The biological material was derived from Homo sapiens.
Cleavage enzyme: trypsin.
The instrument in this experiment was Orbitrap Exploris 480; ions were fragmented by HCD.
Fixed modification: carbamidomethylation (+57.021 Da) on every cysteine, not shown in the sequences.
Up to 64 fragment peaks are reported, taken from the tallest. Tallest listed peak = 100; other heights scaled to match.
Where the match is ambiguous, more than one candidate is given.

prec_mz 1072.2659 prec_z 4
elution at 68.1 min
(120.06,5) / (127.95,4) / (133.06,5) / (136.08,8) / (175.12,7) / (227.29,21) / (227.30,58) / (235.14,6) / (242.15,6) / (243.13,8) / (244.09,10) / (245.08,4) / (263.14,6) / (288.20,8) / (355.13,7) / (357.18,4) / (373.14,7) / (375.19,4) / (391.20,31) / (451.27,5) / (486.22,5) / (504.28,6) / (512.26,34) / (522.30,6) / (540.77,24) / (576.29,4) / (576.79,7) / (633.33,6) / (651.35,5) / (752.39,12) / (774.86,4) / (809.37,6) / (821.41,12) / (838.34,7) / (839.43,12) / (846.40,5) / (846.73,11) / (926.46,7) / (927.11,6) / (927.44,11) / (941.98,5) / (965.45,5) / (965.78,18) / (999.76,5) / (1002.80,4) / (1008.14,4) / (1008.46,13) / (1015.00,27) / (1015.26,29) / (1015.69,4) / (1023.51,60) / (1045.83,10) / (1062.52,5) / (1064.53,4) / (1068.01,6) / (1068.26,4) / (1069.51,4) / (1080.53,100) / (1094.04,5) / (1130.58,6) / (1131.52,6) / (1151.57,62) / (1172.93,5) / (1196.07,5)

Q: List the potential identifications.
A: VYQDM[+15.9949]GQPLSHYLVSSSHNTYLLEDQLAGPSSTEAYIR (prob. 99%)

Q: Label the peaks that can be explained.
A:
m/z 136.08: Y immonium
m/z 175.12: y1
m/z 235.14: a2
m/z 242.15: int(QL)
m/z 243.13: int(LE)
m/z 244.09: int(QD)
m/z 245.08: int(ED)
m/z 263.14: b2
m/z 288.20: y2
m/z 355.13: int(EDQ-H2O)
m/z 357.18: int(DQL)
m/z 373.14: int(EDQ)
m/z 391.20: b3
m/z 451.27: y3
m/z 486.22: int(LEDQ)
m/z 512.26: y9²⁺
m/z 522.30: y4
m/z 540.77: y10²⁺
m/z 576.29: y11²⁺
m/z 633.33: y5-H2O
m/z 651.35: y5
m/z 752.39: y6
m/z 774.86: b13²⁺
m/z 838.34: b7
m/z 839.43: y7
m/z 846.40: b22³⁺
m/z 846.73: b22³⁺+i
m/z 926.46: y8
m/z 927.11: b24³⁺
m/z 927.44: b24³⁺+i
m/z 965.45: b25³⁺
m/z 1008.14: b26³⁺
m/z 1023.51: y9
m/z 1045.83: b27³⁺
m/z 1062.52: y10-H2O
m/z 1068.01: p-NH3⁴⁺
m/z 1068.26: p-NH3⁴⁺+i
m/z 1069.51: b28³⁺
m/z 1080.53: y10
m/z 1151.57: y11

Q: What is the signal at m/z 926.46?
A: You are looking at y8 at m/z 926.46, which corresponds to the last 8 residues (SSTEAYIR), charge 1+.

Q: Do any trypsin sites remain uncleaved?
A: Missed sites: 0.

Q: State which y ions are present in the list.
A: y1, y2, y3, y4, y5, y6, y7, y8, y9, y10 and y11.

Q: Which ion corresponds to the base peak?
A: The peak at m/z 1080.53 is assigned to y10, which represents the last 10 residues (GPSSTEAYIR), charge 1+.